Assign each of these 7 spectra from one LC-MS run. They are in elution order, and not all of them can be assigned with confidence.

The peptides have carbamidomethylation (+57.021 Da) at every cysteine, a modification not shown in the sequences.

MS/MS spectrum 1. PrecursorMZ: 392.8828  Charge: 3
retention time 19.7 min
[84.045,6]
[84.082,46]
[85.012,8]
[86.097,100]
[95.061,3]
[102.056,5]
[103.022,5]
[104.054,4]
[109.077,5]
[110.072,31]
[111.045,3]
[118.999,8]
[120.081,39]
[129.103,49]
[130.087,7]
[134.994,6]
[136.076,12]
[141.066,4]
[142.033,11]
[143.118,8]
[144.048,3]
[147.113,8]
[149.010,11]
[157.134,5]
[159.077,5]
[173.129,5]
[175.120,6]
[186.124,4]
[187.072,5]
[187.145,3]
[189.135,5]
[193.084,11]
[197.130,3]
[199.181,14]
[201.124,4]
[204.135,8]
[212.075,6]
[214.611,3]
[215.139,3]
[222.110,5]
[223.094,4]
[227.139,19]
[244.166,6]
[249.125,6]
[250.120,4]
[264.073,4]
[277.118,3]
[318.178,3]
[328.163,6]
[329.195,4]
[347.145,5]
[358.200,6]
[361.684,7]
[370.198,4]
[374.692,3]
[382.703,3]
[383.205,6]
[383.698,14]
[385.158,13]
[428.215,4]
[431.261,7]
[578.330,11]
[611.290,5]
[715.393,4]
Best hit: IIADAM(+15.99)DKVGK (low); else LLADAM(+15.99)DKVGK (low)
The sequence fits with Ile and with Leu.
Observed mass: 1175.627 Da
Assigned peaks under the best match: 147.113 y1; 204.135 y2; 382.703 y7^2; 129.103 y1-18; 130.087 y1-17; 186.124 y2-18; 199.181 a2; 84.082 Imm-K-17; 86.097 Imm-L/I; 104.054 Imm-M

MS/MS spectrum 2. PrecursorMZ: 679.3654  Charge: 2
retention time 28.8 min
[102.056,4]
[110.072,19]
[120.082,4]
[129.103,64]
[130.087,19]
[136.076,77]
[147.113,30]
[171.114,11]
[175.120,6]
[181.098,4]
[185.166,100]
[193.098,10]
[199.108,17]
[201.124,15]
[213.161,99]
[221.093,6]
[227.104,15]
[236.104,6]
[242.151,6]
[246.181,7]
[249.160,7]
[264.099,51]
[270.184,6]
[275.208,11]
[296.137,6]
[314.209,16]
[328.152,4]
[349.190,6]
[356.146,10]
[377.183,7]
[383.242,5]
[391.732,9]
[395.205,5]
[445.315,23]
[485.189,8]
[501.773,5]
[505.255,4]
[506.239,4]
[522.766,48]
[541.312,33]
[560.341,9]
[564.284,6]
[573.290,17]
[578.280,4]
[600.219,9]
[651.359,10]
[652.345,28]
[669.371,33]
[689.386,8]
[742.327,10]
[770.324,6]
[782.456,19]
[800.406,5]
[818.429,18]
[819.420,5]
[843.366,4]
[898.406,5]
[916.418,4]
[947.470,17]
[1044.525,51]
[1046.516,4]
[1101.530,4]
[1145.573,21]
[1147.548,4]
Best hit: IVTPEEEDGLKK (very high)
Precursor error: +1.9 ppm; Bonds covered: 9 of 11; From protein: Exported protein (KsCSTR_21230, Q1Q303); Protein positions: 65-76; Observed mass: 1356.716 Da
Assigned peaks: 147.113 y1; 275.208 y2; 445.315 y4; 560.341 y5; 689.386 y6; 818.429 y7; 947.470 y8; 1044.525 y9; 522.766 y9^2; 1145.573 y10; 573.290 y10^2; 213.161 b2; 314.209 b3; 129.103 y1-18; 130.087 y1-17; 564.284 y10-18^2; 185.166 a2; 171.114 internal GL; 181.098 internal TP-18; 199.108 internal TP; 201.124 internal VT; 227.104 internal PE; 328.152 internal TPE; 356.146 internal PEE; 485.189 internal PEEE; 600.219 internal PEEED; 102.056 Imm-E

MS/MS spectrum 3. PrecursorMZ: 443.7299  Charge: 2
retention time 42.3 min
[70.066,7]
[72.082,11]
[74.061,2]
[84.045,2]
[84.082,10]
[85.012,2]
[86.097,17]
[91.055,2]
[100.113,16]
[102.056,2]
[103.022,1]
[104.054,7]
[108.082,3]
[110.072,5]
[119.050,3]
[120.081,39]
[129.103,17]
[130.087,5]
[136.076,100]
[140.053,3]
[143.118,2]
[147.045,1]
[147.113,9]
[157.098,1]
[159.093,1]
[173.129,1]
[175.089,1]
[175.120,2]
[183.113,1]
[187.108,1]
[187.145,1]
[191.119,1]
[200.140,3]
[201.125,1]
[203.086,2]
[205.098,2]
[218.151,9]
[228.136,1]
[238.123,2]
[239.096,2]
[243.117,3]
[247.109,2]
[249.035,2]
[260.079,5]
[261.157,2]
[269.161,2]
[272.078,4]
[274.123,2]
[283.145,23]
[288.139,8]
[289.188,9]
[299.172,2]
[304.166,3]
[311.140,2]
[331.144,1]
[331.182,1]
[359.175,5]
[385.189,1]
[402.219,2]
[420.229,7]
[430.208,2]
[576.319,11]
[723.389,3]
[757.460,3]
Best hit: YFGVMAAK (very high)
Precursor error: +3.8 ppm; Bonds covered: 6 of 7; Observed mass: 885.445 Da
Assigned peaks: 147.113 y1; 218.151 y2; 289.188 y3; 420.229 y4; 576.319 y6; 723.389 y7; 311.140 b2; 129.103 y1-18; 130.087 y1-17; 200.140 y2-18; 201.125 y2-17; 402.219 y4-18; 283.145 a2; 157.098 internal GV; 175.089 internal MA-28; 203.086 internal MA; 205.098 internal FG; 274.123 internal MAA; 288.139 internal GVM; 304.166 internal FGV; 359.175 internal GVMA; 72.082 Imm-V; 84.082 Imm-K-17; 104.054 Imm-M; 120.081 Imm-F; 136.076 Imm-Y

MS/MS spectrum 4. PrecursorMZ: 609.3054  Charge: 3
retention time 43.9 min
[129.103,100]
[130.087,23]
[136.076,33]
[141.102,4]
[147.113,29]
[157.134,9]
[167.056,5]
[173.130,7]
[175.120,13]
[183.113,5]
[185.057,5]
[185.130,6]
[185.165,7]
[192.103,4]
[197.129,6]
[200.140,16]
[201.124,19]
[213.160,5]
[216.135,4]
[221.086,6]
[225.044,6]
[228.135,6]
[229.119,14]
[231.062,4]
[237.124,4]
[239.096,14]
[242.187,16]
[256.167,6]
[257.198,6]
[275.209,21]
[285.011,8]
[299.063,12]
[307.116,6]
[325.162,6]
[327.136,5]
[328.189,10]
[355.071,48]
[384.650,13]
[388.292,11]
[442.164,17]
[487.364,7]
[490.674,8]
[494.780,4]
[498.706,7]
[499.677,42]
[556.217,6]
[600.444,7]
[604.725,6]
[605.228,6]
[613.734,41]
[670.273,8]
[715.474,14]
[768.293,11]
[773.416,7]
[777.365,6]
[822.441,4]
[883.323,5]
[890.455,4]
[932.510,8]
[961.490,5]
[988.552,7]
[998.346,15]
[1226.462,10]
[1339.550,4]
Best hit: DDHRDEDDIDLVIKK (very high)
Precursor error: +4.9 ppm; Bonds covered: 10 of 14; From protein: Hypothetical (Triheme) protein (KsCSTR_28140, Q1Q0T9); Protein positions: 195-209; Observed mass: 1824.894 Da
Assigned peaks: 147.113 y1; 275.209 y2; 388.292 y3; 487.364 y4; 600.444 y5; 715.474 y6; 231.062 b2; 768.293 b6; 384.650 b6^2; 883.323 b7; 442.164 b7^2; 998.346 b8; 499.677 b8^2; 556.217 b9^2; 1226.462 b10; 613.734 b10^2; 1339.550 b11; 670.273 b11^2; 129.103 y1-18; 130.087 y1-17; 257.198 y2-18; 490.674 b8-18^2; 604.725 b10-18^2; 605.228 b10-17^2; 328.189 internal DLV

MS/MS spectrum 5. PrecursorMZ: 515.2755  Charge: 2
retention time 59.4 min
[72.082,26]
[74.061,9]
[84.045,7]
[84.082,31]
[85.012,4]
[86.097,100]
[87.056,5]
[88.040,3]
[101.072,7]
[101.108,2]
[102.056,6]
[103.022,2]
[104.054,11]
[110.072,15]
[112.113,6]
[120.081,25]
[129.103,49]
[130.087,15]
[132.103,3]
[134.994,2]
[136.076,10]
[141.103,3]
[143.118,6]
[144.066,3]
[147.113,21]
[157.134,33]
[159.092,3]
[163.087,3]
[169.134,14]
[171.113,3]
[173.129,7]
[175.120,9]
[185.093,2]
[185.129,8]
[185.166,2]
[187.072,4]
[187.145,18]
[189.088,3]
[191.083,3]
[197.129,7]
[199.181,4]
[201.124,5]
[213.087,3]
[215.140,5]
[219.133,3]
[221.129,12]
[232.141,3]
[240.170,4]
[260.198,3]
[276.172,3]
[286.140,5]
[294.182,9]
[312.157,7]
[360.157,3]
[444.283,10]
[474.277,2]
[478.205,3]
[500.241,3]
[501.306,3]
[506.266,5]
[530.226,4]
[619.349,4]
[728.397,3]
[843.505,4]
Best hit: TFKFPDFK (high)
Precursor error: +3.2 ppm; Bonds covered: 3 of 7; From protein: Putative pterin-4-alpha-carbinolamine dehydratase (PhhB, Q1PZ43); Protein positions: 45-52; Observed mass: 1028.536 Da
Assigned peaks: 147.113 y1; 294.182 y2; 506.266 y4; 129.103 y1-18; 130.087 y1-17; 276.172 y2-18; 74.061 a1; 221.129 a2; 84.082 Imm-K-17; 88.040 Imm-D; 101.108 Imm-K; 120.081 Imm-F

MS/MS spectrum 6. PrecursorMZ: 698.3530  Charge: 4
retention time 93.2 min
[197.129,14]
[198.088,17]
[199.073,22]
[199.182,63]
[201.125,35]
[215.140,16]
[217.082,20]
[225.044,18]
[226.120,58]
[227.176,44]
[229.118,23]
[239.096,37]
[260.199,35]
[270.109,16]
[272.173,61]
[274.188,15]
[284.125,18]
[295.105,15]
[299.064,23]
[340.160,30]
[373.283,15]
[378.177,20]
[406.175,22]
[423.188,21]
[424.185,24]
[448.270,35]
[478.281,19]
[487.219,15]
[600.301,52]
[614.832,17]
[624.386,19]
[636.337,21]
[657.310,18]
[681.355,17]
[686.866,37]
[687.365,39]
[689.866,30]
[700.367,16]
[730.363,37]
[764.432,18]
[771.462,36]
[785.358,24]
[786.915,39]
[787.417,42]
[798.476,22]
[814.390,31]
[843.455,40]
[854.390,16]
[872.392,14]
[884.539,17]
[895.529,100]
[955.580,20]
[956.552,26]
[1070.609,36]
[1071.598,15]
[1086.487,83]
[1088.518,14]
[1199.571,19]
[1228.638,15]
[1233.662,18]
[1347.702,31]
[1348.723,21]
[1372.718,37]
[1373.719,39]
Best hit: DADKGIVDTSSEPQNYDAIFNHLLK (high)
Precursor error: +11.5 ppm; Bonds covered: 13 of 24; From protein: Chaperone protein HtpG (HtpG, Q1PZN3); Protein positions: 484-508; Observed mass: 2789.383 Da
Assigned peaks: 260.199 y2; 373.283 y3; 624.386 y5; 771.462 y6; 884.539 y7; 955.580 y8; 1070.609 y9; 1233.662 y10; 1347.702 y11; 786.915 y13^2; 487.219 b5; 600.301 b6; 814.390 b8; 681.355 b7-18; 340.160 internal PQN; 406.175 internal QNY; 478.281 internal NHLL; 787.417 y13^2 13C

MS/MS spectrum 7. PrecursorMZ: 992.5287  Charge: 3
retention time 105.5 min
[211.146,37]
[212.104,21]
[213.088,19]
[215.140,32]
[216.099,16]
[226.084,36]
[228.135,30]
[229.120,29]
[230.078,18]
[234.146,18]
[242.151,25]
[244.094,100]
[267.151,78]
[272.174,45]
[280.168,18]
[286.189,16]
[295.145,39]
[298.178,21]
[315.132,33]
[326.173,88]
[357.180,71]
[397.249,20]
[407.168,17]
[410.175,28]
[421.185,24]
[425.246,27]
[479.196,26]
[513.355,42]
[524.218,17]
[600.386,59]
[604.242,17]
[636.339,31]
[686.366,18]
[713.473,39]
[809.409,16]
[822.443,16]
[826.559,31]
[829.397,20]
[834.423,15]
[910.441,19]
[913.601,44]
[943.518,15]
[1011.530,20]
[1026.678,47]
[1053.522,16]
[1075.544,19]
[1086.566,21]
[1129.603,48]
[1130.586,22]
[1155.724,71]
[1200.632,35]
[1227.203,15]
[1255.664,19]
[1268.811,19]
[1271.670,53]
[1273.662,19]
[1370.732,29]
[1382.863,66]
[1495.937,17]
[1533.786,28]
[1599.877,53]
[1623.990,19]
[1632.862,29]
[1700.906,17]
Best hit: FFDNPVTSSELDQINIELSILSPLKR (high)
Precursor error: -0.3 ppm; Bonds covered: 15 of 25; From protein: AMMECR1 domain-containing protein (KsCSTR_41080, Q1Q7G2); Protein positions: 107-132; Observed mass: 2974.564 Da
Assigned peaks: 513.355 y4; 600.386 y5; 713.473 y6; 826.559 y7; 913.601 y8; 1026.678 y9; 1155.724 y10; 1268.811 y11; 1382.863 y12; 1495.937 y13; 1623.990 y14; 943.518 y25^3; 295.145 b2; 410.175 b3; 524.218 b4; 286.189 y2-17; 604.242 b5-17; 267.151 a2; 280.168 internal PVT-18; 298.178 internal PVT; 357.180 internal LDQ

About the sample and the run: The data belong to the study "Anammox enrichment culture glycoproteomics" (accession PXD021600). Species listed for the study: Candidatus Kuenenia stuttgartensis and Candidatus Brocadia sapporoensis. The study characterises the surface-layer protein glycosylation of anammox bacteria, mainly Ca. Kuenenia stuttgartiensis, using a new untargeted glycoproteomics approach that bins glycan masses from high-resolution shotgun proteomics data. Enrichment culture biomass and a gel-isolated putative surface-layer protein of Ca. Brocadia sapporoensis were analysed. Conditions of this sample: material: enrichment culture biomass. Proteins were subjected to digestion with trypsin. Instrument: Q Exactive, HCD.